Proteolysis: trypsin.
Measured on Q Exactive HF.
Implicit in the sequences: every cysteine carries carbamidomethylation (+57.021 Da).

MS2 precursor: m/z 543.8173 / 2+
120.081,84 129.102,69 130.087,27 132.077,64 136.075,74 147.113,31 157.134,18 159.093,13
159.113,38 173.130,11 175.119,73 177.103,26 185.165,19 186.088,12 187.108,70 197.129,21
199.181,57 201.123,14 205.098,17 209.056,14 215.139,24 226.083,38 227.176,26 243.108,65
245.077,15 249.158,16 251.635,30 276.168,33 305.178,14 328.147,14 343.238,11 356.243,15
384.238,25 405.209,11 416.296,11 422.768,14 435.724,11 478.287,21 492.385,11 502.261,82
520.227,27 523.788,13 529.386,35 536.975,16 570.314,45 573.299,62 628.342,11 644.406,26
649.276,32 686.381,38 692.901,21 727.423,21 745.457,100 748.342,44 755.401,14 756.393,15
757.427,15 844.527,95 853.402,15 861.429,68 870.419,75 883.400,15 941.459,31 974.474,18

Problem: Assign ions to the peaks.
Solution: 175.119 = y1 | 226.083 = b2-NH3 | 243.108 = b2 | 416.296 = y3 | 422.768 = y7^2+ | 478.287 = y8-NH3^2+ | 529.386 = y4 | 644.406 = y5 | 745.457 = y6 | 844.527 = y7

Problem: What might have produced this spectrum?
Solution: NQVTDLLKR
Assignment confidence: very strong, 99%

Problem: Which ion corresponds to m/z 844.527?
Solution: Ion: y7. m/z: 844.527. Corresponds to the last 7 residues (VTDLLKR), charge 1+.